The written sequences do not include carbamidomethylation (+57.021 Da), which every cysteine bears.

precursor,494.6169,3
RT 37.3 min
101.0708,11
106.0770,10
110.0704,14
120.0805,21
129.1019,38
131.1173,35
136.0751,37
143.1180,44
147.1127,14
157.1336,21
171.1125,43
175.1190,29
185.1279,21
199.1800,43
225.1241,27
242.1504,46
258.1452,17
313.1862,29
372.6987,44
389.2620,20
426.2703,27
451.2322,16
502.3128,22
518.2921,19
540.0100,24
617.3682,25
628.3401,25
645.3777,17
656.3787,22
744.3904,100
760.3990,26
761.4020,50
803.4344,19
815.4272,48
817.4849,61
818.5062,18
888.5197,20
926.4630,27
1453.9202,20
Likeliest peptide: LQALLQAPEENKK
Conf.: near certain, 99%
PTMs: none | Calculated mass: 1480.8249 Da | Matched intensity: 43% | Cleavages seen: 7 of 12 | Protein match: Uncharacterized protein (TGME49_313770, S8EU38) | Residues: 1106-1118 | Protein's organism: Toxoplasma gondii | Neutral mass: 1480.829 Da
Explained peaks: [(744.39, "y6"), (817.48, "b8-H2O"), (815.43, "y7"), (242.15, "b2"), (372.70, "y6²⁺"), (129.10, "y1-H2O"), (313.19, "b3"), (926.46, "y8-NH3"), (426.27, "b4"), (225.12, "b2-NH3"), (518.29, "y4"), (147.11, "y1"), (101.07, "imm Q")]

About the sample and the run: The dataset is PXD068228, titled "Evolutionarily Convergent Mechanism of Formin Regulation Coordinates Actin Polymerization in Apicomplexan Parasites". The sample material stems from Toxoplasma gondii ME49. Sample details: strain: ME49; extract: in-gel tryptic digest. The enzyme used for digestion was trypsin. Which instrument? Orbitrap Eclipse.